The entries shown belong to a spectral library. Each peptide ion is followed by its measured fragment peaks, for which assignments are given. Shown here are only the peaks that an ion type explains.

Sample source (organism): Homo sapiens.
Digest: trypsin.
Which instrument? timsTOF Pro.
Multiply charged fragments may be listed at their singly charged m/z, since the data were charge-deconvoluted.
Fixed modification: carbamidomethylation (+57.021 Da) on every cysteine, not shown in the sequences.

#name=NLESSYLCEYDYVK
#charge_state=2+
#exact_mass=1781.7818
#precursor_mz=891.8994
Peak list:
{357.177, 33.4} <b(3)>
{409.246, 15.3} <y(3)>
{524.273, 27.3} <y(4)>
{568.171, 16.3} <CEYD internal>
{807.390, 12.6} <b(7)>
{816.378, 31.8} <y(6)>
{976.414, 100.0} <y(7)>
{1089.491, 26.3} <y(8)>
{1252.566, 19.6} <y(9)>
{1339.576, 17.9} <y(10)>
{1426.645, 17.3} <y(11)>
END
Posterior probability: 0.99

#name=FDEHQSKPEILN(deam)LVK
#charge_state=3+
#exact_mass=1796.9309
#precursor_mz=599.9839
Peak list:
{263.101, 1.2} <b(2)>
{392.142, 1.2} <b(3)>
{529.206, 2.3} <b(4)>
{593.978, 3.6} <precursor-18^3+>
{700.461, 1.2} <y(6)>
{703.901, 2.6} <y(12)^2+>
{720.347, 2.9} <b(12)^2+>
{744.293, 2.1} <b(6)>
{825.936, 1.3} <y(14)^2+>
{872.377, 1.8} <b(7)>
{926.558, 9.3} <y(8)>
{1252.722, 2.1} <y(11)-17>
{1269.740, 2.3} <y(11)>
{1517.837, 2.7} <y(13)-18>
{1552.776, 2.3} <b(13)>
{1651.840, 3.2} <b(14)>
{1797.941, 100.0} <precursor>
END
Posterior probability: 0.95

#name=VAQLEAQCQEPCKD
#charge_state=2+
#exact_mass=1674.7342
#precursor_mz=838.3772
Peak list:
{299.170, 5.0} <b(3)>
{386.183, 2.2} <PCK internal>
{412.256, 1.1} <b(4)>
{519.223, 17.7} <y(4)>
{541.296, 4.8} <b(5)>
{595.310, 1.1} <b(6)-17>
{612.335, 1.8} <b(6)>
{630.247, 1.1} <y(5)-18>
{648.262, 2.7} <y(5)>
{740.394, 1.8} <b(7)>
{829.374, 2.2} <precursor-18^2+>
{936.357, 1.4} <y(7)>
{1028.468, 2.0} <b(9)>
{1046.398, 1.8} <y(8)-18>
{1064.417, 1.9} <y(8)>
{1118.419, 1.4} <y(9)-17>
{1135.456, 4.4} <y(9)>
{1157.532, 3.2} <b(10)>
{1264.497, 2.7} <y(10)>
{1377.582, 1.4} <y(11)>
{1487.638, 3.3} <y(12)-18>
{1559.668, 1.1} <y(13)-17>
{1675.751, 100.0} <precursor>
END
Posterior probability: 0.99

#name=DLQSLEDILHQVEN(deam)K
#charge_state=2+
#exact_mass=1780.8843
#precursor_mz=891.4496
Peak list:
{329.180, 6.1} <a(3)>
{339.162, 5.5} <b(3)-18>
{357.175, 9.1} <b(3)>
{391.178, 9.2} <y(3)>
{426.197, 17.0} <b(4)-18>
{444.203, 7.1} <b(4)>
{490.251, 19.3} <y(4)>
{539.282, 13.3} <b(5)-18>
{557.287, 10.8} <b(5)>
{601.277, 4.0} <y(5)-17>
{618.307, 15.1} <y(5)>
{686.333, 7.5} <b(6)>
{713.366, 11.6} <y(12)^2+>
{755.380, 19.1} <y(6)>
{777.401, 6.8} <y(13)^2+>
{801.350, 3.8} <b(7)>
{868.451, 12.7} <y(7)>
{981.536, 4.4} <y(8)>
{1096.553, 11.5} <y(9)>
{1164.585, 10.4} <b(10)>
{1225.619, 19.7} <y(10)>
{1425.716, 6.5} <y(12)>
{1781.897, 100.0} <precursor>
END
Posterior probability: 0.95